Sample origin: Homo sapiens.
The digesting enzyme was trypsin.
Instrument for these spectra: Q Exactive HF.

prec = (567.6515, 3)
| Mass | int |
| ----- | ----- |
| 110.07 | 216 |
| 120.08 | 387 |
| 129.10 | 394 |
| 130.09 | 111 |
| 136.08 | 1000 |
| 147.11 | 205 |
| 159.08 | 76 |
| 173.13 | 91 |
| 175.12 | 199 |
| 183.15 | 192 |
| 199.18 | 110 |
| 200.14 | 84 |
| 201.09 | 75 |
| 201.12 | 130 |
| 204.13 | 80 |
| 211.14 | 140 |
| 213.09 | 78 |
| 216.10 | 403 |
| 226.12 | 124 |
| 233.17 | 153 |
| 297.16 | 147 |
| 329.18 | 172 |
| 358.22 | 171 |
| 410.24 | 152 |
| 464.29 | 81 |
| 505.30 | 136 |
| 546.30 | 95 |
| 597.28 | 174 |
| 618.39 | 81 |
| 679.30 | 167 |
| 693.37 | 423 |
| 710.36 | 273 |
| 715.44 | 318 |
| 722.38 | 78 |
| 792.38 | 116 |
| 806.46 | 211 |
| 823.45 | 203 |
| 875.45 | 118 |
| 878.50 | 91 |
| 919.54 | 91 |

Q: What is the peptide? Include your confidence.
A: YHPQALIYPLTVASK, confident, 99%

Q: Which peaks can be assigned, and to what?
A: immonium H = 110.07 | y(1)-H2O+ = 129.10 | y(1)-NH3+ = 130.09 | immonium Y = 136.08 | y(1)+ = 147.11 | PQA internal = 297.16 | y(7)++ = 358.22 | PQAL internal = 410.24 | y(5)+ = 505.30 | b(5)+ = 597.28 | b(6)+ = 710.36 | y(7)+ = 715.44 | b(7)+ = 823.45 | y(8)+ = 878.50

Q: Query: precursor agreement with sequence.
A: Compared with the calculated m/z (567.6505), the error amounts to +1.7 ppm.

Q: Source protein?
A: Serine/threonine-protein kinase mTOR (MTOR, P42345), residues 1967 to 1981.

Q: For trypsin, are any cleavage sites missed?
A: Zero missed sites.

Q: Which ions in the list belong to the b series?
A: b5, b6 and b7.